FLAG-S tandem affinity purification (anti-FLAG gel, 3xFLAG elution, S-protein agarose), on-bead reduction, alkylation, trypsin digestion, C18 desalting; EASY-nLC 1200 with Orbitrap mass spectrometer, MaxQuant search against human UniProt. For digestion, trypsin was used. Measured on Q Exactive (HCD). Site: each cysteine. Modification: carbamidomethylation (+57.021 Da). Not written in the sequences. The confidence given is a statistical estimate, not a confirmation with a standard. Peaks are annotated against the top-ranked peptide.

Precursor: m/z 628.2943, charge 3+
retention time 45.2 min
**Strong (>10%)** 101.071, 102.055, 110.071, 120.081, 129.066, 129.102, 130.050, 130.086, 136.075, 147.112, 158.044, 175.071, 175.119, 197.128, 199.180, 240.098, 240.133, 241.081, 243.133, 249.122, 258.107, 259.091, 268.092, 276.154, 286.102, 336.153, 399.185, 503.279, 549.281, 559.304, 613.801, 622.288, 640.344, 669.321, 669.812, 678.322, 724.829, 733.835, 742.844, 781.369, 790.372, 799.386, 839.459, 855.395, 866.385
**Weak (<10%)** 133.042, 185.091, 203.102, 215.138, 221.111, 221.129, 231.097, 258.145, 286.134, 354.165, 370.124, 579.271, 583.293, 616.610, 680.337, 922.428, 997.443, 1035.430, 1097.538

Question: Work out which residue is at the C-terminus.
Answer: K (lysine).

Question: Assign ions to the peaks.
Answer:
147.112: y1
276.154: y2
503.279: y4
640.344: y5
549.281: y9++
613.801: y10++
678.322: y11++
742.844: y12++
799.386: y13++
158.044: b1
286.102: b2
399.185: b3
129.102: y1-H2O
130.086: y1-NH3
258.145: y2-H2O
669.321: y11-H2O++
669.812: y11-NH3++
733.835: y12-H2O++
268.092: b2-H2O
130.050: a1
258.107: a2
622.288: prec-H2O+++
215.138: internal LE-CO
231.097: internal EE-CO
241.081: internal EE-H2O
243.133: internal LE
259.091: internal EE
101.071: imm. Q
102.055: imm. E
110.071: imm. H

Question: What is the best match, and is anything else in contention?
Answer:
#1 (fo)-EQLEEEEEAKHNLEK (90%)

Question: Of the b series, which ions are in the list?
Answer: b1, b2 and b3.